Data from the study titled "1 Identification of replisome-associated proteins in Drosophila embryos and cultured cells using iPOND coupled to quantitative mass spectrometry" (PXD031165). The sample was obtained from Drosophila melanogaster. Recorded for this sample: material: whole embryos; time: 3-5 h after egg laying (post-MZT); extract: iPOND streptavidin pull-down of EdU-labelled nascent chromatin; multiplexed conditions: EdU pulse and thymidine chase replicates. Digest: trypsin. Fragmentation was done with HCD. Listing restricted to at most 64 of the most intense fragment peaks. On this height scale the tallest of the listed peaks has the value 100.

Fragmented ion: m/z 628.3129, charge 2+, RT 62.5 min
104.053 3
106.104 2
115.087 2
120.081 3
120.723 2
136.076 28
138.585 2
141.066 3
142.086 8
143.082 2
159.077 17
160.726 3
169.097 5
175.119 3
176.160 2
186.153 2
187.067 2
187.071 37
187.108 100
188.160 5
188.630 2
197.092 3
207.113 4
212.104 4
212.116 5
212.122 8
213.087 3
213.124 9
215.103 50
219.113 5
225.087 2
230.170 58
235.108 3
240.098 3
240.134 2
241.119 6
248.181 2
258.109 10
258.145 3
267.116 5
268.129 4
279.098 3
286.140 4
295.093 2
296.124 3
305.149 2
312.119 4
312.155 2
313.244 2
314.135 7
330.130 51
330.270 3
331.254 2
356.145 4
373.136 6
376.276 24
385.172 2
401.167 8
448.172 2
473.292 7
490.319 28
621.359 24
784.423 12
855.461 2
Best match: DVDAAYMNK(tmt)
Est. probability: 99%
Alternatives: none close
Elemental formula: C51[13C]4H87N12[15N]O18S | Calculated monoisotopic mass: 1254.6117 Da | Intensity explained: 77% | Bond coverage: 7 of 8 | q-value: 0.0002 | Residues the ladder does not order: D1-V2
Ions assigned: {"104.053": "immonium M", "115.087": "internal AA-CO", "136.076": "immonium Y", "143.082": "internal AA", "159.077": "internal DA-CO", "187.071": "internal DA", "187.108": "a2", "197.092": "b2-H2O", "207.113": "internal AY-CO", "215.103": "b2", "230.170": "intact tag", "235.108": "internal AY", "258.109": "internal DAA", "286.140": "internal VDA", "312.119": "b3-H2O", "330.130": "b3", "376.276": "y1", "401.167": "b4", "473.292": "y2-NH3", "490.319": "y2", "621.359": "y3", "784.423": "y4", "855.461": "y5"}